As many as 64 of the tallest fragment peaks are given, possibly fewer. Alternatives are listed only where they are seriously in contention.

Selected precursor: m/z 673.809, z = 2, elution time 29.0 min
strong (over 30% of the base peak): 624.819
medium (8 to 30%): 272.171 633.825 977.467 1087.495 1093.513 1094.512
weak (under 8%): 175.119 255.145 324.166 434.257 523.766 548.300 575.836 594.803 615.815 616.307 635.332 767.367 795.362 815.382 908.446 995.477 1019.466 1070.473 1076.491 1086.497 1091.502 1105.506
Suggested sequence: (tmtpro)-ENSC(cam)LS(ph)PR
Probability: 99%
Mods: a TMTpro tag on the N-terminus, carbamidomethylation on C4 and phosphorylation on S6
Formula: C45[13C]7H89N14[15N]2O21PS
Explained intensity: 70%
Bonds covered: 7 of 7
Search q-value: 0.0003
Precursor neutral mass: 1345.603 Da
Ion assignments:
175.119: y1+
255.145: y2-NH3+
272.171: y2+
434.257: b1+
548.300: b2+
624.819: precursor-H3PO4++
635.332: b3+
767.367: a4+
795.362: b4+
815.382: y7-H3PO4+
908.446: b5+
977.467: b6-H3PO4+

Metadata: Source organism: Homo sapiens. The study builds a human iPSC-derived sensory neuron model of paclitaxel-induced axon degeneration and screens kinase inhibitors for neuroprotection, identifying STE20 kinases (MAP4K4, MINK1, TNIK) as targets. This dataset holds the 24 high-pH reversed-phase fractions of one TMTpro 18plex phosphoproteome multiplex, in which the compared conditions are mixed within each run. The sample: run type: fraction series; extract: Fe-NTA phosphopeptide enrichment; fraction: 7. The peptides come from proteins digested with trypsin. MS2 spectra: HCD, acquired on Orbitrap Ascend.